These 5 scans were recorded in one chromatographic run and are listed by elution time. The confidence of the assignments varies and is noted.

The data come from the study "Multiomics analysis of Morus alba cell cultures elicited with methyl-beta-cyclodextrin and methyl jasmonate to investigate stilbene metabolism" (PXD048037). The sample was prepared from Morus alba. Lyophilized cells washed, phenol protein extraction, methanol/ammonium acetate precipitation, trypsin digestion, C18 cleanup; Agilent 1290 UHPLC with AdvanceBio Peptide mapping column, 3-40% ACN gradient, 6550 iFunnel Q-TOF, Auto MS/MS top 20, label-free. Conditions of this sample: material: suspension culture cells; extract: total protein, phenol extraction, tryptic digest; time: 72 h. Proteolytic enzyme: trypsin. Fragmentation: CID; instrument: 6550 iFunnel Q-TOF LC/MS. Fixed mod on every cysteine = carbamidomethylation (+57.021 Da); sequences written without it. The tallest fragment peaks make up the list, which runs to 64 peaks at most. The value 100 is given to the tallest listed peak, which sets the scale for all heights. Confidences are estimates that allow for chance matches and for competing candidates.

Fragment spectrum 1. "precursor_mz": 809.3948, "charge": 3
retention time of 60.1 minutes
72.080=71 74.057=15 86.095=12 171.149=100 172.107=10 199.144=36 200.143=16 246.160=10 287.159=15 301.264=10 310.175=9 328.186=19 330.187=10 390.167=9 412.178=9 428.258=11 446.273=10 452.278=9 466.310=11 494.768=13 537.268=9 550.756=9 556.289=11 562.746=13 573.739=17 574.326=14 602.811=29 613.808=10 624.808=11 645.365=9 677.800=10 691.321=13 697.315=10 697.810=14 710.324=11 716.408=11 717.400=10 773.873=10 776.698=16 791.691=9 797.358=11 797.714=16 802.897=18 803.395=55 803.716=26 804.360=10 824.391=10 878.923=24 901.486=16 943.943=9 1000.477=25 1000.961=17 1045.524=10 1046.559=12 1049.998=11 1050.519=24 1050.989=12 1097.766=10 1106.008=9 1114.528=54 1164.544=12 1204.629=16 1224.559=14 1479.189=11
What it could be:
1. VVEVNEELNSSPGLINSSPYEK with a sodium ion in place of a proton (+21.982 Da) (unlocalised), probability 0.40
2. something else, probability 0.60
Annotated peaks:
| m/z | ion |
|---|---|
| 72.080 | imm(V) |
| 86.095 | imm(L/I) |
| 171.149 | a2 |
| 199.144 | b2 |
| 310.175 | b3-H2O |
| 328.186 | b3 |
| 390.167 | PYE internal |
| 602.811 | y11(2+) |
| 710.324 | y6 |
| 803.395 | y15(2+) |
| 803.716 | p-NH3(3+) |
| 824.391 | y7 |
| 878.923 | y16(2+) |
| 1000.477 | y18(2+) |
| 1049.998 | y19(2+) |
| 1106.008 | y20-NH3(2+) |
| 1114.528 | y20(2+) |
| 1204.629 | y11 |

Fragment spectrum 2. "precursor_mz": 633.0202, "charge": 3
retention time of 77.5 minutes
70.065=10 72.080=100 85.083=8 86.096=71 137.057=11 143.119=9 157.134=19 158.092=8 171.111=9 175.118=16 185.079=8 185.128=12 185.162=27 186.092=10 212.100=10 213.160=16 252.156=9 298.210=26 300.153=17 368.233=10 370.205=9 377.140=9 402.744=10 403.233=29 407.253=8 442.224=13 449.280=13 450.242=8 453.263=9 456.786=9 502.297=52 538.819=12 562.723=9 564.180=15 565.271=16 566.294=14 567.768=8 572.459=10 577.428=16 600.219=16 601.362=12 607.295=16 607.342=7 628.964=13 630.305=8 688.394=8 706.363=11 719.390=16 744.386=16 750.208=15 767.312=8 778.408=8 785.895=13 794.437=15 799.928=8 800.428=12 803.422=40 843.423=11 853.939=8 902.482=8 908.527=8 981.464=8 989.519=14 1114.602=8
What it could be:
1. AILPVNGEISVDSVVVER with an M+1 precursor, probability 0.98
Annotated peaks:
| m/z | ion |
|---|---|
| 70.065 | imm(P) |
| 72.080 | imm(V) |
| 86.096 | imm(L/I) |
| 157.134 | a2 |
| 158.092 | y1-NH3 |
| 175.118 | y1 |
| 185.128 | b2 |
| 298.210 | b3 |
| 300.153 | GEI internal |
| 403.233 | y3 |
| 502.297 | y4 |
| 601.362 | y5 |
| 688.394 | y6 |
| 794.437 | b8 |
| 799.928 | y15(2+) |
| 800.428 | y15(2+) M+1 |
| 803.422 | y7 |
| 902.482 | y8 |
| 989.519 | y9 |

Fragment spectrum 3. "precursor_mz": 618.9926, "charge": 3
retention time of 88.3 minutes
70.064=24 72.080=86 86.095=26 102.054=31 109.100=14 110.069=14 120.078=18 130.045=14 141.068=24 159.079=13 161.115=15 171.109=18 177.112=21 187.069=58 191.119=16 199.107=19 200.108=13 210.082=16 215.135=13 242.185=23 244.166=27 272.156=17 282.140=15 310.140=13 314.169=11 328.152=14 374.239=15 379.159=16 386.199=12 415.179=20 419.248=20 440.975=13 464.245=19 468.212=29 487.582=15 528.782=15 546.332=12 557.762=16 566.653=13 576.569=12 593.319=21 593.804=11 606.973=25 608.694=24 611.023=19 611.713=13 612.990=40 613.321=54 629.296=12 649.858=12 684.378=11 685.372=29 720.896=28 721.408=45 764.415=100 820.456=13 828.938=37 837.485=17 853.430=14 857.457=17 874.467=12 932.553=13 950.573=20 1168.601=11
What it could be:
1. (+27.99)-LGESAAIEALKEWGQPK, probability 0.40
2. (+27.99)-LGESAAIEAIKEWGQPK, probability 0.40
3. something else, probability 0.20
The sequence fits with Ile and with Leu.
Annotated peaks (top candidate):
| m/z | ion |
|---|---|
| 70.064 | imm(P) |
| 86.095 | imm(L/I) |
| 102.054 | imm(E) |
| 199.107 | b2 |
| 244.166 | y2 |
| 310.140 | b3-H2O |
| 314.169 | AIE internal |
| 328.152 | b3 |
| 415.179 | b4 |
| 468.212 | b5-H2O |
| 593.319 | y10(2+) |
| 612.990 | p-H2O(3+) |
| 613.321 | p-NH3(3+) |
| 649.858 | y11(2+) |
| 685.372 | y12(2+) |
| 720.896 | y13(2+) |
| 764.415 | y14(2+) |
| 828.938 | y15(2+) |
| 857.457 | y16(2+) |
| 1168.601 | y10-NH3 |

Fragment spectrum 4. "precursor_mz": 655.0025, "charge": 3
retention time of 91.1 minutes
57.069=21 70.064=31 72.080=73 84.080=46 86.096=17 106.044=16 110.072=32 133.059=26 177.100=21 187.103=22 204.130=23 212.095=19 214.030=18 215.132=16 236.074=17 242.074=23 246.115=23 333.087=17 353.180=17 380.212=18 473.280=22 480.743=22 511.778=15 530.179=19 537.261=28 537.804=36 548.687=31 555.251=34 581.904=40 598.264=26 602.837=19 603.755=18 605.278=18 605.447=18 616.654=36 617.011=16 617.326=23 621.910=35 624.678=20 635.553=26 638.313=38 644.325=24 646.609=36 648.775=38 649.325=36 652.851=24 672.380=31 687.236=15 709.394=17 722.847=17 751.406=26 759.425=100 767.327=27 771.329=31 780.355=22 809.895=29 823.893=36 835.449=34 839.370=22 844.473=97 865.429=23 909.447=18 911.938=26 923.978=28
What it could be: no reliable match

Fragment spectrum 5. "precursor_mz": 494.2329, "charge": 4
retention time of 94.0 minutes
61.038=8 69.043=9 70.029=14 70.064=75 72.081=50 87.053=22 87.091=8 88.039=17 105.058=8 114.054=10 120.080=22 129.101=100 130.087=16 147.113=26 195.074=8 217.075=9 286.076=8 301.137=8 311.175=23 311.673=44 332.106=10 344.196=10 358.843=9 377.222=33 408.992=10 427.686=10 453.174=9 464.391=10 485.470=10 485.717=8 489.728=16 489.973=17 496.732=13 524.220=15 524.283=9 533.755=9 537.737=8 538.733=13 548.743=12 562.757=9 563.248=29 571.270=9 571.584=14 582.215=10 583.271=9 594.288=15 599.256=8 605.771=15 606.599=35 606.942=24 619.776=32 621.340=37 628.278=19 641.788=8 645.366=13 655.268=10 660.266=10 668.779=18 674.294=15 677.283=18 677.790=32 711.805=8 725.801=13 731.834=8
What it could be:
1. GVDELLCISVNDPFVMK with a potassium ion in place of a proton (+37.956 Da); the site is not settled, probability 0.40
2. something else, probability 0.60
Annotated peaks:
| m/z | ion |
|---|---|
| 70.064 | imm(P) |
| 72.081 | imm(V) |
| 88.039 | imm(D) |
| 120.080 | imm(F) |
| 129.101 | a2 |
| 130.087 | y1-NH3 |
| 147.113 | y1 |
| 311.175 | y5(2+) |
| 344.196 | PFV internal |
| 377.222 | y3 |
| 489.728 | p-H2O(4+) |
| 489.973 | p-NH3(4+) |
| 524.283 | y4 |
| 537.737 | y9(2+) |
| 621.340 | y5 |
| 674.294 | y11(2+) |